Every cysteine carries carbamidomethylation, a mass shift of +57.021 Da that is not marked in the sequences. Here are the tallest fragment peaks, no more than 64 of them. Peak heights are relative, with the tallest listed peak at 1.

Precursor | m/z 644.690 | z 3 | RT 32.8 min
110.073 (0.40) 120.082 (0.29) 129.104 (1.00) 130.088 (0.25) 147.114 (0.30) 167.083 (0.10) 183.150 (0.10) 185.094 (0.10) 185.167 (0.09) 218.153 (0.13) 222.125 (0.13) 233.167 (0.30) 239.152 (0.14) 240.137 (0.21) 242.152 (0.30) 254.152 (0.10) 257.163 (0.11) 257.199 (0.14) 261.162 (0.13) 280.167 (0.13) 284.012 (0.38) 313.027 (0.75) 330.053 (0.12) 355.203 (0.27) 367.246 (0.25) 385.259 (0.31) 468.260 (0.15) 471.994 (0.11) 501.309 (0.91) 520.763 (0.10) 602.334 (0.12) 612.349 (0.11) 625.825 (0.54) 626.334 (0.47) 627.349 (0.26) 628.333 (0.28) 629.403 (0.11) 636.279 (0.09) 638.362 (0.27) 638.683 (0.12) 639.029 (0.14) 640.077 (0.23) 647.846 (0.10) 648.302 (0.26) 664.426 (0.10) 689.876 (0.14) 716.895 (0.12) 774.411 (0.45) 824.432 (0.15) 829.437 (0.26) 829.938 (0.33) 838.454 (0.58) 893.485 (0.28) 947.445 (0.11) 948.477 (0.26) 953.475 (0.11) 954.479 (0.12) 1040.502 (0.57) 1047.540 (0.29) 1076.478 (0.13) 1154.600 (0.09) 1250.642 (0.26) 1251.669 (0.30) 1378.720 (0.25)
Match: KKQPSLPLSEDAHPSVAK - 99%
Organism: Homo sapiens
Neutral mass: 1931.048 Da
Order not fixed by the main ion series: P4-L6, P7-L8, P14-V16
Peak assignments:
| m/z | ion |
|---|---|
| 147.11 | y(1) |
| 218.15 | y(2) |
| 501.31 | y(5) |
| 638.36 | y(6) |
| 355.20 | y(7)²⁺ |
| 824.43 | y(8) |
| 953.48 | y(9) |
| 1040.50 | y(10) |
| 520.76 | y(10)²⁺ |
| 1250.64 | y(12) |
| 625.83 | y(12)²⁺ |
| 774.41 | y(15)²⁺ |
| 838.45 | y(16)²⁺ |
| 257.20 | b(2) |
| 129.10 | b(2)²⁺ |
| 385.26 | b(3) |
| 612.35 | b(11)²⁺ |
| 647.85 | b(12)²⁺ |
| 893.49 | b(17)²⁺ |
| 130.09 | y(1)-NH3 |
| 242.15 | y(5)-H2O²⁺ |
| 829.44 | y(16)-H2O²⁺ |
| 829.94 | y(16)-NH3²⁺ |
| 367.25 | b(3)-H2O |
| 664.43 | b(6)-H2O |
| 638.68 | p-H2O³⁺ |
| 639.03 | p-NH3³⁺ |
| 167.08 | internal-PS-H2O |
| 185.09 | internal-PS |
| 257.16 | internal-KQ |
| 110.07 | immonium H |
| 954.48 | y(9) M+1 |

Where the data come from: Material from Homo sapiens was analysed. Tandem mass spectra were obtained by HCD.